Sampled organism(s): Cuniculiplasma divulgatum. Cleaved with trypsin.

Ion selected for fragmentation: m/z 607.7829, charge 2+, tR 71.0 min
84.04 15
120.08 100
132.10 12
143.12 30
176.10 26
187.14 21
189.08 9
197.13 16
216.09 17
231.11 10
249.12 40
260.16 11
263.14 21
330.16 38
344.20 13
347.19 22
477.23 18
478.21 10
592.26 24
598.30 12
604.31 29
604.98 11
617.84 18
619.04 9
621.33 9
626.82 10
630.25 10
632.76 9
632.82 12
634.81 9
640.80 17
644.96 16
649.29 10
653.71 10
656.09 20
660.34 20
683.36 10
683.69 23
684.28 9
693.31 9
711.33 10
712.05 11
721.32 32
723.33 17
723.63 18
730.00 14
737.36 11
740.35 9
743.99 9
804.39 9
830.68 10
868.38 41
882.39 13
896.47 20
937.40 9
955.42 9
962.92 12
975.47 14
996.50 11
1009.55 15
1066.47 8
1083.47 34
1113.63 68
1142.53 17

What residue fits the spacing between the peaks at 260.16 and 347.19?
The gap comes to 87.03. The residue that fits is serine (S), residue mass 87.03.

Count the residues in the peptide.
It contains 10 residues.

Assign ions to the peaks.
b_2-H2O (231.11), b_2 (249.12), y_2 (260.16), y_3-NH3 (330.16), b_3-H2O (344.20), y_3 (347.19), b_4 (477.23), b_5 (592.26), b_6-H2O (721.32), b_7 (868.38), b_8-H2O (937.40), b_8 (955.42), b_9 (1083.47)

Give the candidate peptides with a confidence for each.
  FTIDDFESQI, confident

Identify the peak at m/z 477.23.
m/z 477.23 is identified as b_4, representing the first 4 residues (FTID), charge 1+.

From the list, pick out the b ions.
b2, b4, b5, b7, b8 and b9.

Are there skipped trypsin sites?
No.

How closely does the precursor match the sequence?
We calculate m/z 607.7824, so the error is +0.8 ppm.